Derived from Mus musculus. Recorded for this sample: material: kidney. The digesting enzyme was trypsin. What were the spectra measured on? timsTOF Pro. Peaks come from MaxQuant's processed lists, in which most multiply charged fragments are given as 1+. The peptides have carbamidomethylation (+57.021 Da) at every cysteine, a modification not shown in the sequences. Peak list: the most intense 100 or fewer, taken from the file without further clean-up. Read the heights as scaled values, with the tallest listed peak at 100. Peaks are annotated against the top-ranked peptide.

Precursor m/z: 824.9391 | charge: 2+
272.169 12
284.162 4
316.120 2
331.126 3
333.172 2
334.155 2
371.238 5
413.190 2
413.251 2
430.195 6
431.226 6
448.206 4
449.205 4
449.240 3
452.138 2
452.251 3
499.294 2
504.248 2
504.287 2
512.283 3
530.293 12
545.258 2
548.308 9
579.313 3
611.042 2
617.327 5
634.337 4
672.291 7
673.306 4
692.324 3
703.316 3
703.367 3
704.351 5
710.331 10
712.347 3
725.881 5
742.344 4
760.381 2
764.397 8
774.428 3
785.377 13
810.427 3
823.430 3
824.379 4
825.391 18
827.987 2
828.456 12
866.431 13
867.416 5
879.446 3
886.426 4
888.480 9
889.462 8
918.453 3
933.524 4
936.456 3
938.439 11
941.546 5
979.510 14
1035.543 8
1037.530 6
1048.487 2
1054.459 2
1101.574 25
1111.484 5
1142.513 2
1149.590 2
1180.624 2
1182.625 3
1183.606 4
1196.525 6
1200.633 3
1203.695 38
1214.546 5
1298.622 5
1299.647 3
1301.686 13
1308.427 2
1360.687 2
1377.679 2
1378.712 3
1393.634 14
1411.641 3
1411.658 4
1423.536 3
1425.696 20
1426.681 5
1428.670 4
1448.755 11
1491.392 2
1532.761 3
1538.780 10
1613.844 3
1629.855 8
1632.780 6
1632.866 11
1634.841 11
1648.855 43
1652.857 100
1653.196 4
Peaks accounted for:
mz,ion
272.169,y2+
371.238,y3+
499.294,y4+
828.456,y6+
941.546,y7+
1101.574,y8+
1200.633,y9+
1301.686,y10+
1448.755,y11+
449.240,b4+
548.308,b5+
936.456,b8+
1182.625,y9-H2O+
1183.606,y9-NH3+
431.226,b4-H2O+
530.293,b5-H2O+
918.453,b8-H2O+
1360.687,b11-NH3+
Rank 1: SIFTVCLDK[+86.0368]QVPR
Est. probability: 0.90
Other candidates: none in contention
Mass error: -1.1 ppm | Intensity explained: 19% | Bonds covered: 10 of 12 | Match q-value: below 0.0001 | From protein: Carnitine O-acetyltransferase (Crat, P47934) | Protein positions: 282-294 | Species: Mus musculus | Measured neutral mass: 1647.864 Da | Stretches of unproven order: S1-I2, P12-R13